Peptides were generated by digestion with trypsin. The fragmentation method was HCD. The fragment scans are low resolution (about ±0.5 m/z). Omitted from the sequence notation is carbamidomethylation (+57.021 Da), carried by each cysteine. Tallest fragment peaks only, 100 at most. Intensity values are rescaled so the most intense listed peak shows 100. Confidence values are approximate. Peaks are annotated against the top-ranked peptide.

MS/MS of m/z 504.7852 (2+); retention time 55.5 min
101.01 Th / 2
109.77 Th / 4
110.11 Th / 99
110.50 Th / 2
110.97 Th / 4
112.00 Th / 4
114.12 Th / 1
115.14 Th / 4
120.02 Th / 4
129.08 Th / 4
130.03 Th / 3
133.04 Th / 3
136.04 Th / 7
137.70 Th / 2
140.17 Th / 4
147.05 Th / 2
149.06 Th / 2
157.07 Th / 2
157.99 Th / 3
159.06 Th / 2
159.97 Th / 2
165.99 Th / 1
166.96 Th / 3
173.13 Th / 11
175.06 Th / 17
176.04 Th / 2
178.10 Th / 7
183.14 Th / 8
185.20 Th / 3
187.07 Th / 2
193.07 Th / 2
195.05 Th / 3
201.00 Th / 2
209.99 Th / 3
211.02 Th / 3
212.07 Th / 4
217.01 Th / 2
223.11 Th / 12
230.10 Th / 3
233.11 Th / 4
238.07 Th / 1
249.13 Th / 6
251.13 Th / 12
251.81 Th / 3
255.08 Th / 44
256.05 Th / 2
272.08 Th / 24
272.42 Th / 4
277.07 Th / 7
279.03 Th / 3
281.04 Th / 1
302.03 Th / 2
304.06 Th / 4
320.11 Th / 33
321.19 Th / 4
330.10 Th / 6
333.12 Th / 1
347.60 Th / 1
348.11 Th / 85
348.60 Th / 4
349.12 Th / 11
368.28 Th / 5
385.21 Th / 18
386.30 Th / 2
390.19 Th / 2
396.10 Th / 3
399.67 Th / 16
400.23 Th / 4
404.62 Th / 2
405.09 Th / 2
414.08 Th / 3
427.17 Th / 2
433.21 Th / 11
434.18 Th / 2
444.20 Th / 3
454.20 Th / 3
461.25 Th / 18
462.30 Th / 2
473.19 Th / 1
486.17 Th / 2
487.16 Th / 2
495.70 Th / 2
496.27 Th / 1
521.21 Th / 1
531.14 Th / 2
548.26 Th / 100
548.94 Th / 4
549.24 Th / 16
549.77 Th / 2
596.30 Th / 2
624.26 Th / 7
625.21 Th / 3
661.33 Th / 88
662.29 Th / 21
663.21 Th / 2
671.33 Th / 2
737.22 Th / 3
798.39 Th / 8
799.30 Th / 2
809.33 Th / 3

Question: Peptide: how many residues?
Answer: Residue count: 8.

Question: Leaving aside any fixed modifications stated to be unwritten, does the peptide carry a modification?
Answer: Yes, this peptide carries cyclisation to pyroglutamate on the N-terminus.

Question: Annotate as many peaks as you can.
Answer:
mz,ion
548.26,y4
110.11,imm. H
661.33,y5
348.11,b3
255.08,y2-NH3
320.11,a3
272.08,y2
662.29,y5 13C
461.25,b4
385.21,y3
175.06,y1
399.67,y6(2+)
433.21,a4
183.14,a2
798.39,y6
624.26,b5
136.04,imm. Y
330.10,b3-H2O
112.00,b1
157.99,y1-NH3
625.21,b5 13C
444.20,b4-NH3
462.30,b4 13C
799.30,y6 13C
386.30,y3 13C

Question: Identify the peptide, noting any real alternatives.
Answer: [-17.0265]-QVHLYLPR
Probability: 0.99

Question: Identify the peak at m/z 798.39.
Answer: At m/z 798.39 the ion is y6, which denotes the last 6 residues (HLYLPR), charge 1+.

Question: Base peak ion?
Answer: At m/z 548.26: y4, corresponding to the last 4 residues (YLPR), charge 1+.

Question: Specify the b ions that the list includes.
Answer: b1, b3, b4 and b5.